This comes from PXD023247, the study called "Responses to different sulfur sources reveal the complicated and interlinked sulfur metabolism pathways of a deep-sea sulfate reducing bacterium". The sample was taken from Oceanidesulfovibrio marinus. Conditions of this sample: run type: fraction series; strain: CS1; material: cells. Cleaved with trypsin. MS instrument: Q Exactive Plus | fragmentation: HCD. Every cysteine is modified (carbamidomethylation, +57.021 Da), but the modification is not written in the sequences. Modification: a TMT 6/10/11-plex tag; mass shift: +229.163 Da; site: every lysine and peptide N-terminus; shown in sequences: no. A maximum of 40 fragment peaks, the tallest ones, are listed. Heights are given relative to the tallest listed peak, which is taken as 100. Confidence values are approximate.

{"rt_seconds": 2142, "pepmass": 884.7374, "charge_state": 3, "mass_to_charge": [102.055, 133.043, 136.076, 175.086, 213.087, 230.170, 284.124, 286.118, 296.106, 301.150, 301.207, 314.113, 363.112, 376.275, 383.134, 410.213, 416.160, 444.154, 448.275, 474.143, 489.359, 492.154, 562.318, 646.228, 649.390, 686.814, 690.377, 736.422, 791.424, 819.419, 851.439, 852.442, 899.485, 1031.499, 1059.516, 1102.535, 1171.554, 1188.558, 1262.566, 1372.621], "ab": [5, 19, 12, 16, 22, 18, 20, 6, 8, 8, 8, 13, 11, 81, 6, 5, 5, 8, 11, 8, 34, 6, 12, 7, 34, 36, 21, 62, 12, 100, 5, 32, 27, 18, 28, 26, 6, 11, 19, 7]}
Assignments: 102.06: immonium E, 133.04: immonium C(cam), 136.08: immonium Y, 213.09: internal-PD, 230.17: cleaved tag, 284.12: internal-PDA, 301.21: b1, 363.11: internal-CW[Oxidation], 376.28: y1, 444.15: internal-PDAC, 448.28: b2, 474.14: internal-CW[Oxidation]E-H2O, 489.36: y2, 492.15: internal-CW[Oxidation]E, 562.32: b3, 646.23: internal-PDACW[Oxidation], 649.39: y3, 686.81: y8-H2O++, 690.38: b4, 736.42: y4, 791.42: a5, 819.42: b5, 899.49: y5, 1031.50: b7, 1059.52: y6, 1102.54: b8, 1188.56: y7, 1262.57: b9, 1372.62: y8-H2O
Interpretation: AFNQEPDACW[Oxidation]ECYSCIK [90%]
Modifications: oxidation on W10 | Theoretical neutral mass: 2651.1860 Da | Error: +1.6 ppm | Intensity explained: 86% | Source protein: Adenylyl-sulfate reductase subunit beta (aprB, A0A6P1ZM66) | Organism: Oceanidesulfovibrio marinus | Neutral mass: 2651.190 Da